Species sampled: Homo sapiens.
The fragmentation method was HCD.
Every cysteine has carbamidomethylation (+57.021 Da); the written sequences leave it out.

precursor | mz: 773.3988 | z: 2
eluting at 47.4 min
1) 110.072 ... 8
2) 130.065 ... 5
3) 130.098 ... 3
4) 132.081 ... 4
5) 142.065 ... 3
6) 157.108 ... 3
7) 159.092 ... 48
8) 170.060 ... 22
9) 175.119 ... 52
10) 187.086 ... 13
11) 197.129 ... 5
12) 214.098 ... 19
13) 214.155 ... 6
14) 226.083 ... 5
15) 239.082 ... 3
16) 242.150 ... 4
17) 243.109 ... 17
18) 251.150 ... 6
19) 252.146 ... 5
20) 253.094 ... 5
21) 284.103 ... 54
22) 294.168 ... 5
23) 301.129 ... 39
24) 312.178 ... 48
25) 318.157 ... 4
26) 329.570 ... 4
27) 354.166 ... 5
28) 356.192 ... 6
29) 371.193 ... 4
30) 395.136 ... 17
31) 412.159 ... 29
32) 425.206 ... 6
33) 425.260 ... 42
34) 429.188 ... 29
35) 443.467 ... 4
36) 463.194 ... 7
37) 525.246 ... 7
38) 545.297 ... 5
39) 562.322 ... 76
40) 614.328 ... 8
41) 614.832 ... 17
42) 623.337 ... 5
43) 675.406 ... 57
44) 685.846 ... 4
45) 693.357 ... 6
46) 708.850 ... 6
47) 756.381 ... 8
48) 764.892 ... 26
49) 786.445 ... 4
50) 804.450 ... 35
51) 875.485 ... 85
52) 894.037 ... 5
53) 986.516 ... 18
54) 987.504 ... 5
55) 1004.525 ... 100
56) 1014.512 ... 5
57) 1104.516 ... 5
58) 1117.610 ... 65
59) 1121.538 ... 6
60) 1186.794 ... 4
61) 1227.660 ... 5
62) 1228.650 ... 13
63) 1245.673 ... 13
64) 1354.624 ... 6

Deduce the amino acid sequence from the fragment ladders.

Taking the precursor at m/z 773.3988 with its charge of 2+, we get a neutral mass of 1544.783 Da.

y ladder from the C-terminus, baseline water + proton = 19.018:
y1 175.119: +156.101 = R
y2 312.178: +137.059 = H
y3 425.260: +113.082 = L/I
y4 562.322: +137.062 = H
y5 675.406: +113.084 = L/I
y6 804.450: +129.044 = E
y7 875.485: +71.035 = A
y8 1004.525: +129.040 = E
y9 1117.610: +113.085 = L/I
y10 1245.673: +128.063 = Q
The whole peptide (MH+) lies 300.12 above the last y ion, matching a gap that fits H + Y, or N + W (order open)

For the b series, read from the N-terminus and start from a proton (1.007):
b2 301.129: +300.122 = a gap that fits H + Y, or N + W (order open)
b3 429.188: +128.059 = Q
b? 1121.538: +692.350 = an unassigned stretch
What remains between the final b ion and the whole peptide (MH+, less water)? 406.24 = an unassigned stretch

From these steps alone: <gap 300.122>QLEAELHLHR. L = Leu or Ile.

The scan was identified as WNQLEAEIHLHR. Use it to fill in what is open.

300.122 = WN (calculated 300.122)
The peptide's calculated mass is 1544.785 Da.

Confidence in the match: very high
Peak assignments: y1 at 175.119 | y2 at 312.178 | y3 at 425.260 | y4 at 562.322 | y5 at 675.406 | y6 at 804.450 | y7 at 875.485 | y8 at 1004.525 | y9 at 1117.610 | y10 at 1245.673 | y10^2 at 623.337 | b2 at 301.129 | b3 at 429.188 | b9 at 1121.538 | y1-18 at 157.108 | y2-18 at 294.168 | y4-17 at 545.297 | y6-18 at 786.445 | y8-18 at 986.516 | y8-17 at 987.504 | y10-18 at 1227.660 | y10-17 at 1228.650 | y10-18^2 at 614.328 | y10-17^2 at 614.832 | b2-17 at 284.103 | b3-17 at 412.159 | b4-17 at 525.246 | b9-17 at 1104.516 | parent-17^2 at 764.892 | internal QL-28 at 214.155 | internal QL at 242.150 | internal NQ at 243.109 | internal IH at 251.150 | internal NQL at 356.192 | internal QLE at 371.193 | imm H at 110.072 | imm W at 159.092